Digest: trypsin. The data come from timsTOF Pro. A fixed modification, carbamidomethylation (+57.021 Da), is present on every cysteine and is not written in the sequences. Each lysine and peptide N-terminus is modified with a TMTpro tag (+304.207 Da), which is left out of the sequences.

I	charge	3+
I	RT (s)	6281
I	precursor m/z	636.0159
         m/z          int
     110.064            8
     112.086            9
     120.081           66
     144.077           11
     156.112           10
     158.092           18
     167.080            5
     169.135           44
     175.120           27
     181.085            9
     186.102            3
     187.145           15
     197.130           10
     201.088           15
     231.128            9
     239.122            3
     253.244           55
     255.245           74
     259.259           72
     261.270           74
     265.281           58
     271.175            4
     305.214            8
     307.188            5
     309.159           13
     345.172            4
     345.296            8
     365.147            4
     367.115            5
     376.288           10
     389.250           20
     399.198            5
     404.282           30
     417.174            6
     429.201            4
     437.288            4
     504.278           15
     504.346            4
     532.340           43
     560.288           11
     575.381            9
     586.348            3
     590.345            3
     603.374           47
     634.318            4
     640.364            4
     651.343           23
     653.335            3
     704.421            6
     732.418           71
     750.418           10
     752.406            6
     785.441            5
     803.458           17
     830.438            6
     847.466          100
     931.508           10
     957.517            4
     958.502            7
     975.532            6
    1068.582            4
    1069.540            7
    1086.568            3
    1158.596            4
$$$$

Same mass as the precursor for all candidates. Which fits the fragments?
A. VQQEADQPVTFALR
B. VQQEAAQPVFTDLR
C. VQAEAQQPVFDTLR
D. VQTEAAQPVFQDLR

C

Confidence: confident
Ions assigned: 175.120 (y1) | 389.250 (y3) | 504.278 (y4) | 651.343 (y5) | 750.418 (y6) | 847.466 (y7) | 975.532 (y8) | 404.282 (b1) | 532.340 (b2) | 603.374 (b3) | 732.418 (b4) | 803.458 (b5) | 931.508 (b6) | 158.092 (y1-NH3) | 271.175 (y2-NH3) | 634.318 (y5-NH3) | 830.438 (y7-NH3) | 957.517 (y8-H2O) | 958.502 (y8-NH3) | 1086.568 (y9-NH3) | 586.348 (b3-NH3) | 785.441 (b5-H2O) | 376.288 (a1) | 504.346 (a2) | 575.381 (a3) | 704.421 (a4) | 169.135 (internal PV-CO) | 197.130 (internal PV) | 201.088 (internal AE) | 112.086 (imm(R-NH3)) | 120.081 (imm(F)) | 305.214 (cleaved tag)